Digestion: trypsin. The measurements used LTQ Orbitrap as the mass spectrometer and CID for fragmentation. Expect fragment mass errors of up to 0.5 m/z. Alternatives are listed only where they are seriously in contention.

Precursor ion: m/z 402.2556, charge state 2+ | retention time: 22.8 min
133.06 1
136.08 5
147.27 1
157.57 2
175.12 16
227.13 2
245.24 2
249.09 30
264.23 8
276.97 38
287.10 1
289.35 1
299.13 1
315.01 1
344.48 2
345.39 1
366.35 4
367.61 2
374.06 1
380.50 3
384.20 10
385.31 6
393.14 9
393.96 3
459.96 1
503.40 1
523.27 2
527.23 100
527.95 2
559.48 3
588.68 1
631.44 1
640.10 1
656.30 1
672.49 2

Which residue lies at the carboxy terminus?
K, lysine.

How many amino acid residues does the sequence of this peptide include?
Peptide length = 7 residues.

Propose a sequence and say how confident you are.
1. YLPIAVK [0.85]

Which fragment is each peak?
y5 at 527.23; b2 at 276.97; a2 at 249.09; parent-H2O++ at 393.14; y5++ at 264.23

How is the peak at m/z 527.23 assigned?
The annotation at m/z 527.23 is y5, which stands for the last 5 residues (PIAVK), charge 1+.

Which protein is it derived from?
Alcohol dehydrogenase 2 (adhB, A0A136WHM9, Anaerotignum neopropionicum), residues 230 to 236; number of other genes with the same peptide: 1.

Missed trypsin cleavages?
None were missed.

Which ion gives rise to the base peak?
Identity of m/z 527.23: y5 - the last 5 residues (PIAVK), charge 1+.